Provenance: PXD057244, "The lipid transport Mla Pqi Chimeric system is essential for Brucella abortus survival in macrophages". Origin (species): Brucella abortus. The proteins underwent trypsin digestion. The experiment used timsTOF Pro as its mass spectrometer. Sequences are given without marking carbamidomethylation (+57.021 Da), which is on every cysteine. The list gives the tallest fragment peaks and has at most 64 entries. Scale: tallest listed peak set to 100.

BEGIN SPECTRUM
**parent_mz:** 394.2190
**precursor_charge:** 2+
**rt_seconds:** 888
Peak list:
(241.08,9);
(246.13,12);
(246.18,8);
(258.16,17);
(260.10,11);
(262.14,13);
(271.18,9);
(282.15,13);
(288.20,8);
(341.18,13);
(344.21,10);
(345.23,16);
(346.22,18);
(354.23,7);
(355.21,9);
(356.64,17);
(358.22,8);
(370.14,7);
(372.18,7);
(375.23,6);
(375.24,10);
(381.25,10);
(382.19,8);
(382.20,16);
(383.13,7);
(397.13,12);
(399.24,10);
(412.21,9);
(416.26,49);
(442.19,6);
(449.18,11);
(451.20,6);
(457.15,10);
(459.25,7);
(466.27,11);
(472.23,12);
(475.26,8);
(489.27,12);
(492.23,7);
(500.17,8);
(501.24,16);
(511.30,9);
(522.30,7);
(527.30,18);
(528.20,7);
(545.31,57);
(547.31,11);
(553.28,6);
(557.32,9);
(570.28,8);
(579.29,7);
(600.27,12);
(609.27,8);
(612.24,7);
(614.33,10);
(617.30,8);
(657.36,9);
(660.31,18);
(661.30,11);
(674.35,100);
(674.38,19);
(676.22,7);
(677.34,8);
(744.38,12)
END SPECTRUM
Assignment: LEEAGLR, 99%
Modifications: none
Elemental formula: C33H58N10O12
Mass error: -0.2 ppm
Explained intensity: 32%
Backbone bonds with an ion: 4 of 6
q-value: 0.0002
Protein match: Nucleoside diphosphate kinase (ndk, Q57E46)
Residues: 27-33
Precursor neutral mass: 786.423 Da
Assignments:
m/z 271.18: y2-NH3+
m/z 345.23: y3+
m/z 372.18: b3+
m/z 399.24: y4-NH3+
m/z 416.26: y4+
m/z 527.30: y5-H2O+
m/z 545.31: y5+
m/z 674.35: y6+